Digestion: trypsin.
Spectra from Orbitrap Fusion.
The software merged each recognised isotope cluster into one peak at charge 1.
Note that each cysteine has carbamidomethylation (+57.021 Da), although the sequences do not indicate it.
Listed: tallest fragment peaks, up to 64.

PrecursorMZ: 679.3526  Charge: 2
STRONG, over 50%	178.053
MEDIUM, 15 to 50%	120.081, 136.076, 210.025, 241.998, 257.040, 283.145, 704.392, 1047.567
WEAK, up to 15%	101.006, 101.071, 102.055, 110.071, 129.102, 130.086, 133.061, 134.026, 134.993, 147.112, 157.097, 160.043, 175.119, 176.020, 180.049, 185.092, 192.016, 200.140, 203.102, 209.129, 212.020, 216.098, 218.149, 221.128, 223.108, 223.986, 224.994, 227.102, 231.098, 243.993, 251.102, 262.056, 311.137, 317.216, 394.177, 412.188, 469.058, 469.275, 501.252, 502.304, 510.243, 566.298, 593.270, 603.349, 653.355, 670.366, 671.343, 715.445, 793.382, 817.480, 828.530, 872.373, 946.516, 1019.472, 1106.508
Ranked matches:
- YFTELTTGQVAK (prob. 99%)
Modifications: none; Molecular formula: C62H96N14O20; Calculated monoisotopic mass: 1356.6925 Da; Explained intensity: 37%; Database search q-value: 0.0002; Order not fixed by the main ion series: Y1-F2, G8-Q9
Assigned peaks: 101.071 -> imm(Q) | 102.055 -> imm(E) | 120.081 -> imm(F) | 129.102 -> y1-H2O | 130.086 -> y1-NH3 | 136.076 -> imm(Y) | 147.112 -> y1 | 200.140 -> y2-H2O | 218.149 -> y2 | 283.145 -> a2 | 311.137 -> b2 | 317.216 -> y3 | 394.177 -> b3-H2O | 412.188 -> b3 | 502.304 -> y5 | 603.349 -> y6 | 704.392 -> y7 | 817.480 -> y8 | 946.516 -> y9 | 1047.567 -> y10